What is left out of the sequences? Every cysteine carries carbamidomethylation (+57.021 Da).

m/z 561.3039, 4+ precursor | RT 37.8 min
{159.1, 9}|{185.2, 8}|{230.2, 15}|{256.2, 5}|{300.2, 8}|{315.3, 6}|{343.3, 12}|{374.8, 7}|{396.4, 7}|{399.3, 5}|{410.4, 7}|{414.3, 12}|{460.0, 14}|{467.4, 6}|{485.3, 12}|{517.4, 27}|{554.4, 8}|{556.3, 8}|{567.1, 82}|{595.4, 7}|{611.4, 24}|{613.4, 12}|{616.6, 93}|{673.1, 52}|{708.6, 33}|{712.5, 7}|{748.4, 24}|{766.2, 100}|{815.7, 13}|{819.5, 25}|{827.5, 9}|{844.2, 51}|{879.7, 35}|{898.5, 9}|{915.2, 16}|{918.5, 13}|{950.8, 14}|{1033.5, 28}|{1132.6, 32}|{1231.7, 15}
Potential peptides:
  SAALAAAGVDALVVDVAHGHLER: secure
Chemical formula: C97H160N30O31 | Calculated monoisotopic mass: 2241.1866 Da | Precursor mass error: -0.0 ppm | Cleavages seen: 18 of 22 | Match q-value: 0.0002 | Measured neutral mass: 2241.186 Da
Peaks accounted for:
* 554.4 = y4
* 611.4 = y5
* 748.4 = y6
* 374.8 = y6++
* 819.5 = y7
* 410.4 = y7++
* 918.5 = y8
* 460.0 = y8++
* 1033.5 = y9
* 517.4 = y9++
* 1132.6 = y10
* 567.1 = y10++
* 1231.7 = y11
* 616.6 = y11++
* 673.1 = y12++
* 708.6 = y13++
* 766.2 = y14++
* 815.7 = y15++
* 844.2 = y16++
* 879.7 = y17++
* 915.2 = y18++
* 950.8 = y19++
* 159.1 = b2
* 230.2 = b3
* 343.3 = b4
* 414.3 = b5
* 485.3 = b6
* 556.3 = b7
* 613.4 = b8
* 712.5 = b9
* 827.5 = b10
* 898.5 = b11
* 399.3 = y3-H2O
* 396.4 = b5-H2O
* 467.4 = b6-H2O
* 595.4 = b8-H2O
* 315.3 = a4

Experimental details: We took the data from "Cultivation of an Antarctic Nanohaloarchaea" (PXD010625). The sample: run type: fraction series; organism: Candidatus Nanohaloarchaeum antarcticus with Halorubrum lacusprofundi (enrichment co-culture); material: cells (whole cell protein extract); extract: SDS-PAGE gel slice, in-gel trypsin digest; fraction: gel slice below 52 kDa. The proteins had been digested by trypsin. Instrument used: Orbitrap Fusion Lumos. The fragment scans are low resolution (about ±0.5 m/z).